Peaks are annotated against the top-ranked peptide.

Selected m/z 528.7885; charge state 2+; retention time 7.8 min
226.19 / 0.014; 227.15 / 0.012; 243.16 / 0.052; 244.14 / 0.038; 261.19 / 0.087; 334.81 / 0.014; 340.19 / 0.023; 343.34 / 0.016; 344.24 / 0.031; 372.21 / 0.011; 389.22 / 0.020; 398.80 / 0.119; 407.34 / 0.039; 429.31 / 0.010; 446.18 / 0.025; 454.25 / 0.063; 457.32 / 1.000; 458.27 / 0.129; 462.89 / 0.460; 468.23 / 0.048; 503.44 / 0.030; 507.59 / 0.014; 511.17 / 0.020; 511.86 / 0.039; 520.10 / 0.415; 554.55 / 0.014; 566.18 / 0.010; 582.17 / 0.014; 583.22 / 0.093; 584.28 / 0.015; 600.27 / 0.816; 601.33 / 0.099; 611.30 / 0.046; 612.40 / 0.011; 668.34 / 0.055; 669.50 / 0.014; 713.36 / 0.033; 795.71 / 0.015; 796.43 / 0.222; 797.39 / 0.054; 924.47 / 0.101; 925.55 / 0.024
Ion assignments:
- y2 +QN, 261.19
- y3 +Q, 389.22
- y4 +G, 446.18
- y6 +PG, 600.27
- y7 +L, 713.36
- b1 +(+229.16)-N, 344.24
- b2 +L, 457.32
- b4 +PG, 611.30
- b5 +G, 668.34
- b6 +Q, 796.43
- b7 +Q, 924.47
- y2-H2O, 243.16
- y6-NH3, 583.22
- prec-H2O^2+, 520.10
- b2 iso1, 458.27
- y6-NH3 iso1, 584.28
- y6 iso1, 601.33
- b4 iso1, 612.40
- b5 iso1, 669.50
- b6 iso1, 797.39
- b7 iso1, 925.55
What it could be:
- (+229.16)-NLPGGQQN	0.99
Mods: a TMT 6/10/11-plex tag on the N-terminus
Calculated monoisotopic mass: 1055.5563 Da
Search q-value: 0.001
Species: Homo sapiens
Measured neutral mass: 1055.562 Da
Cleavage: one end was not made by the enzyme

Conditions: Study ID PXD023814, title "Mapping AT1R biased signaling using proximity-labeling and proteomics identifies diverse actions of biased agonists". Sample organism: Homo sapiens. The peptides result from digestion with trypsin. Note that fragmentation was by CID. Expect fragment mass errors of up to 0.5 m/z.